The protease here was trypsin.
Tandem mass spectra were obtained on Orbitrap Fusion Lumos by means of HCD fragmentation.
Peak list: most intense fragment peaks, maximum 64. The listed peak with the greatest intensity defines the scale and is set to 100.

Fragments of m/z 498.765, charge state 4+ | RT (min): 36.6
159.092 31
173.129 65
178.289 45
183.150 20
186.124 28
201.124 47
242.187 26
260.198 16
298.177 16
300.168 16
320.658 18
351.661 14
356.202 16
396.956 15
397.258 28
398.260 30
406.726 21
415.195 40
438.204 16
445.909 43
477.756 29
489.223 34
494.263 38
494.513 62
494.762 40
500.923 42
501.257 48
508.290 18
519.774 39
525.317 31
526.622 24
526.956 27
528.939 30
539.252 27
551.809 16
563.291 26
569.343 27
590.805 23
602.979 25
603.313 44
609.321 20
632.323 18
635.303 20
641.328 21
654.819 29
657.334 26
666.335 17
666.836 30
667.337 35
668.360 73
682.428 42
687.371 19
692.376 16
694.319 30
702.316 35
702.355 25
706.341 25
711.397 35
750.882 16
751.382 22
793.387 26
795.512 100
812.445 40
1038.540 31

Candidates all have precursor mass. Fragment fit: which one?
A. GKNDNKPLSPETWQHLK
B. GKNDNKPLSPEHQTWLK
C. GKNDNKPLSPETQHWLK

(A)
Number of matched b and y ions: 21 for A, 16 for B and 19 for C.

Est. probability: 99%
Peaks accounted for: y11(2+) (668.360), internal LS-CO (173.129), p-NH3(4+) (494.513), internal LS (201.124), y15(3+) iso1 (603.313), y11(3+) (445.909), b4 (415.195), p-NH3(4+) iso1 (494.762), y6 (812.445), y8(2+) (519.774), p-H2O(4+) (494.263), y5 (711.397), Imm-W (159.092), y8 (1038.540), y4 (525.317), b9(2+) (477.756), y3 (397.258), b2 (186.124), y13(3+) iso1 (526.956), y9(2+) (563.291), b6 (657.334), y2-H2O (242.187), y15(3+) (602.979), y13(3+) (526.622), b11(2+) (590.805), b12(2+) (641.328), y6(2+) (406.726), b12-H2O(2+) (632.323), b6-NH3(2+) (320.658), y4-NH3 (508.290), internal PLS (298.177), y5(2+) (356.202), b3 (300.168), y2 (260.198)